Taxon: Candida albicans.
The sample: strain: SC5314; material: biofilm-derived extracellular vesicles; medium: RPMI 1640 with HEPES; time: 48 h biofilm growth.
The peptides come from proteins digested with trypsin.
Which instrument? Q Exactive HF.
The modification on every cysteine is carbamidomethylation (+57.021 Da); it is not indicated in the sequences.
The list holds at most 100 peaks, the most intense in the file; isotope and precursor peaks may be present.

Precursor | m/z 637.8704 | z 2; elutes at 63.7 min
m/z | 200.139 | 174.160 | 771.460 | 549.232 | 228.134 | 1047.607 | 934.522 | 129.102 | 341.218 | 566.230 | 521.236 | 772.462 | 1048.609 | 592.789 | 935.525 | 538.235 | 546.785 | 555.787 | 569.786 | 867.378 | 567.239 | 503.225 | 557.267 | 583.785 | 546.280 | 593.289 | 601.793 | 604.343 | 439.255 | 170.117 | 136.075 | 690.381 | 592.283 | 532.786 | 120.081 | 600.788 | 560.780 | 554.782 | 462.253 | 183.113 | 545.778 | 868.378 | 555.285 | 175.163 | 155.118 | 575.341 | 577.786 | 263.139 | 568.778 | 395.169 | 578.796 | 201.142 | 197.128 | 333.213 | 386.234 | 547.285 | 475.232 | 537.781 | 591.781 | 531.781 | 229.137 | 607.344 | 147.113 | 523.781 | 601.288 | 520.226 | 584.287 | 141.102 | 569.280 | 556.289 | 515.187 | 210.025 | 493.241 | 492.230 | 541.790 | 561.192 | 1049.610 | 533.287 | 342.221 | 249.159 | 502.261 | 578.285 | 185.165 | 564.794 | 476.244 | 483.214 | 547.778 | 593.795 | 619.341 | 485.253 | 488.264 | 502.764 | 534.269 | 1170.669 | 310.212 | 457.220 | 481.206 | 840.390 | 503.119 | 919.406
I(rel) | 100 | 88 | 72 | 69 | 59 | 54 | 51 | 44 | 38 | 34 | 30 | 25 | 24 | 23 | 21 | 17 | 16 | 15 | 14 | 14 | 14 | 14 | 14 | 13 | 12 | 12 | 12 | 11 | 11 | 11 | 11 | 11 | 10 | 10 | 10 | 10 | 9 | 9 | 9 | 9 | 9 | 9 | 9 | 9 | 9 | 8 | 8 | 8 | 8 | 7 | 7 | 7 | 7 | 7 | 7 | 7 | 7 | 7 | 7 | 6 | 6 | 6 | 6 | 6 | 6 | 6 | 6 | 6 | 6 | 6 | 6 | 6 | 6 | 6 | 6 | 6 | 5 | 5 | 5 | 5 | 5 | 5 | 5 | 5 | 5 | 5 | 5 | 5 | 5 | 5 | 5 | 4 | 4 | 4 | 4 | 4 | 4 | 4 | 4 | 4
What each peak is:
- 147.11: y1 +K
- 333.21: y3 +SV
- 462.25: y4 +E
- 575.34: y5 +L
- 771.46: y7 +PV
- 386.23: y7(2+)
- 934.52: y8 +Y
- 1047.61: y9 +L
- 228.13: b2 +NI
- 341.22: b3 +L
- 129.10: y1-H2O
- 200.14: a2
- 310.21: internal PVL
- 439.26: internal PVLE
- 136.08: immonium Y
- 201.14: a2+i
- 229.14: b2+i
- 342.22: b3+i
- 772.46: y7+i
- 935.53: y8+i
- 1048.61: y9+i
- 1049.61: y9+2i
Best hit: NILYPVLESVK (almost certain)
Calculated monoisotopic mass: 1273.7282 Da
Error: -1.5 ppm
Bonds covered: 7 of 10
Neutral mass: 1273.726 Da
Residues whose order the peaks leave open: N1-I2, P5-V6, S9-V10